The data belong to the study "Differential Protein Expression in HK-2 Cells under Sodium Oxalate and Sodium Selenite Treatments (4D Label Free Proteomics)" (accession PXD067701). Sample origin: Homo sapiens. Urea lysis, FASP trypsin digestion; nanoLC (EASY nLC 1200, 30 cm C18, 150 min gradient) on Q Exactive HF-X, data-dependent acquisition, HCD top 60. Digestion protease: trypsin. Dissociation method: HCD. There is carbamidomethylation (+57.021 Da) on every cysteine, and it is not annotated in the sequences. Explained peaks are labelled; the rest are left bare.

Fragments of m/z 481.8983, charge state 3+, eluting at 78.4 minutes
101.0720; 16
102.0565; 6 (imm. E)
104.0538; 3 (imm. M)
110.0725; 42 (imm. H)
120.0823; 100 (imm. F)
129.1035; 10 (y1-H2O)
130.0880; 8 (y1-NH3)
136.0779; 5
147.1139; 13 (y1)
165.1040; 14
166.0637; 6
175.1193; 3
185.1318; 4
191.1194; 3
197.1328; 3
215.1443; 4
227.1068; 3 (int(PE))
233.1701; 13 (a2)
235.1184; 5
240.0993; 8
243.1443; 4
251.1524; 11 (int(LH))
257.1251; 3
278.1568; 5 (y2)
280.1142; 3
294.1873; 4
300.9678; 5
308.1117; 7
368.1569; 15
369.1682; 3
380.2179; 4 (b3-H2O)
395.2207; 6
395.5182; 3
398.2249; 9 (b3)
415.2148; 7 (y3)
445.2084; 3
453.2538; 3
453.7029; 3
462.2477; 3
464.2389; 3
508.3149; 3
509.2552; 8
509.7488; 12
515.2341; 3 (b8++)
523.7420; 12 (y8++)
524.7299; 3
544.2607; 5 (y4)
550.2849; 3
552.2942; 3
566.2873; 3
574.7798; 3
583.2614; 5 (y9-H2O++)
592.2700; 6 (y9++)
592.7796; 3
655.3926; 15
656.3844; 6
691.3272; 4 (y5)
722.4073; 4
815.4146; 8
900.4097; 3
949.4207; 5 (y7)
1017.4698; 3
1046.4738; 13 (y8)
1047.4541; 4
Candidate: FLHPEEFEHMK (confidence 90%)
PTMs: none | Elemental formula: C67H94N16O18S | Calculated monoisotopic mass: 1442.6653 Da | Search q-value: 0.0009 | Order not shown by the fragments: F1-L2